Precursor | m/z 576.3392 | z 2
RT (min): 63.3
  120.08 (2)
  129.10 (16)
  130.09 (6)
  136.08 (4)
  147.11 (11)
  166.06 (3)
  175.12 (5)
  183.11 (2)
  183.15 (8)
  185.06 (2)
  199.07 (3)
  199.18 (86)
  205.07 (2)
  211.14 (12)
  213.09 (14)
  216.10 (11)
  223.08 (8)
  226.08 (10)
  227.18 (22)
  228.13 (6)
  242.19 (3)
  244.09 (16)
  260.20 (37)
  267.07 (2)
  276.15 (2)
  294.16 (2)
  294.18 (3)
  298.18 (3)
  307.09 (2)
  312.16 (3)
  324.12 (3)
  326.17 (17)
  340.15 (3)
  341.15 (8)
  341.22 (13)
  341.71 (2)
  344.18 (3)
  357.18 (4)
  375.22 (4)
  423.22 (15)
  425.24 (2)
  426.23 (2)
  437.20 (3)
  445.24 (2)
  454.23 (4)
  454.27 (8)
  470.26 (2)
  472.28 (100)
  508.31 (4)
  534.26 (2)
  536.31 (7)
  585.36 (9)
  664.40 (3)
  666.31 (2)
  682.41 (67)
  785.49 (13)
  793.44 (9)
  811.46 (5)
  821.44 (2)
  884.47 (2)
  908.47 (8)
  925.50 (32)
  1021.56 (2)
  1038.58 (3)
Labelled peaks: y1 +K 147.11 | y2 +L 260.20 | y3 +D 375.22 | y4 +P 472.28 | y5 +L 585.36 | y6 +P 682.41 | y6(2+) 341.71 | y7 +Q[+0.9840] 811.46 | y8 +N 925.50 | y9 +I 1038.58 | b2 +LI 227.18 | b3 +N 341.22 | b4 +Q[+0.9840] 470.26 | y1-H2O 129.10 | y1-NH3 130.09 | y2-H2O 242.19 | y4-H2O 454.27 | y6-H2O 664.40 | y7-H2O 793.44 | y8-NH3 908.47 | y9-NH3 1021.56 | a2 199.18 | internal-PL-CO 183.15 | internal-PL 211.14 | internal-PD 213.09 | internal-NQ[+0.9840]-CO 216.10 | internal-IN 228.13 | internal-NQ[+0.9840] 244.09 | internal-LPD 326.17 | internal-NQ[+0.9840]P 341.15 | internal-INQ[+0.9840] 357.18 | internal-PLPD 423.22 | internal-INQ[+0.9840]P 454.23 | internal-PLPDL 536.31
Best candidate: LINQ[+0.9840]PLPDLK
Confidence: 99%
Error: +3.5 ppm
Matched intensity: 85%
Bond coverage: 9 of 9
Organism: Homo sapiens

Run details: Sample origin: Homo sapiens. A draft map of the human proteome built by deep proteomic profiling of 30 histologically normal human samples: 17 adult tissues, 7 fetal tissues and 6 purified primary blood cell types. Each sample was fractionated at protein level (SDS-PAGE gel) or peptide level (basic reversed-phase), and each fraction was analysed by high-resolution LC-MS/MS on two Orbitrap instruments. Experimental condition: clinical group: histologically normal; time: fetal; material: brain; extract: basic reversed-phase peptide fractionation; method: basic reversed-phase fractionation, LTQ Orbitrap Elite; fraction: 24. Protease used: trypsin. Method used for fragmentation: HCD.